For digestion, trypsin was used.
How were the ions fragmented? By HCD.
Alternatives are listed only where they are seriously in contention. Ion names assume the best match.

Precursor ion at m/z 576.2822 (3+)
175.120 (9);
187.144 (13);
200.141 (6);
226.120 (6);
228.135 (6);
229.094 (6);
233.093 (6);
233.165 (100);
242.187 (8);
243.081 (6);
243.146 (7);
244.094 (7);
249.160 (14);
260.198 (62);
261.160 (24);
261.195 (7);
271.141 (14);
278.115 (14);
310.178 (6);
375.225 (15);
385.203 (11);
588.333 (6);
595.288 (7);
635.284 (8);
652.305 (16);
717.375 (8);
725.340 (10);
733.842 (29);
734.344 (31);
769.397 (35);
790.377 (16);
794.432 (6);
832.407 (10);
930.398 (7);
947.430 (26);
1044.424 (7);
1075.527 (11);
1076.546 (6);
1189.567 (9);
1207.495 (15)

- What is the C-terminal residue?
  K, lysine.

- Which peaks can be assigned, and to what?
  260.198 y2, 375.225 y3, 588.333 y5, 717.375 y6, 832.407 y7, 947.430 y8, 1075.527 y9, 1189.567 y10, 595.288 y10(2+), 733.842 y12(2+), 790.377 y13(2+), 261.160 b2, 652.305 b5, 242.187 y2-H2O, 930.398 y8-NH3, 725.340 y12-NH3(2+), 243.146 b2-H2O, 635.284 b5-NH3, 233.165 a2, 229.094 int NN, 244.094 int EN, 278.115 int YN, 734.344 y12(2+) iso1

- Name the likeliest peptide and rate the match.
  FLYNNKDDENVDIK (secure)

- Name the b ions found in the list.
  b2 and b5.